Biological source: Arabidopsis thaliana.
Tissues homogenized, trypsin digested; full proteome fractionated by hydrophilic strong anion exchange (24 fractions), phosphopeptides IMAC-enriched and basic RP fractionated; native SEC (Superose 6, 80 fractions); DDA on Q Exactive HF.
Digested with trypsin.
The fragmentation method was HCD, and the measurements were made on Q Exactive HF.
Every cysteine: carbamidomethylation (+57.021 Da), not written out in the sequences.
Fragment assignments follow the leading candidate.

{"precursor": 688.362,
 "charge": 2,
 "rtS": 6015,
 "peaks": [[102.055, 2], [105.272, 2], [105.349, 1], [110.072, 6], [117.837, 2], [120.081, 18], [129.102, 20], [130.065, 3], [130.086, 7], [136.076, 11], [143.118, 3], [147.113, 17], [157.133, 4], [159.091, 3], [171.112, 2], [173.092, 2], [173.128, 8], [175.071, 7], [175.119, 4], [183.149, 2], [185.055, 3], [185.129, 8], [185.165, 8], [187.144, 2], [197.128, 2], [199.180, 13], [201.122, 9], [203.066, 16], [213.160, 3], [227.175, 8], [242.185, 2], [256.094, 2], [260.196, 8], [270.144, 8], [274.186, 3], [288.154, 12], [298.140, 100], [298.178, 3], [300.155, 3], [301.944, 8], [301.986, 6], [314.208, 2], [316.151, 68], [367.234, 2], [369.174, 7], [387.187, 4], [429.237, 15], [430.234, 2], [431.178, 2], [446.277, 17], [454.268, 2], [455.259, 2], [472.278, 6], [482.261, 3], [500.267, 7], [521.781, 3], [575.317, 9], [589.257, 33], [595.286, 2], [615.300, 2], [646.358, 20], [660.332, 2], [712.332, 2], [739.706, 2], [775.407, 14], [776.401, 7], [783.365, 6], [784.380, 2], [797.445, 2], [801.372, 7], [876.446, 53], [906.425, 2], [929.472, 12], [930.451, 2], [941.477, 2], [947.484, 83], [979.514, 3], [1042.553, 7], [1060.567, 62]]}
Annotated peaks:
147.113  y1 +K
260.196  y2 +L
446.277  y3 +W
575.317  y4 +E
646.358  y5 +A
775.407  y6 +E
876.446  y7 +T
947.484  y8 +A
1060.567  y9 +L
203.066  b2 +DS
316.151  b3 +I
429.237  b4 +L
500.267  b5 +A
930.451  b9
129.102  y1-H2O
130.086  y1-NH3
242.185  y2-H2O
929.472  y8-H2O
1042.553  y9-H2O
521.781  y9-H2O²⁺
185.055  b2-H2O
298.140  b3-H2O
482.261  b5-H2O
175.071  a2
288.154  a3
472.278  a5
157.133  internal-LA-CO
173.092  internal-AT
173.128  internal-SI-CO
185.129  internal-LA
199.180  internal-IL-CO
201.122  internal-SI
227.175  internal-IL
314.208  internal-SIL
431.178  internal-TEAE
102.055  immonium E
159.091  immonium W
Sequence: DSILATEAEWLK [99%]
Modified residues: none
Formula: C62H98N14O21
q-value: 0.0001
Measured neutral mass: 1374.709 Da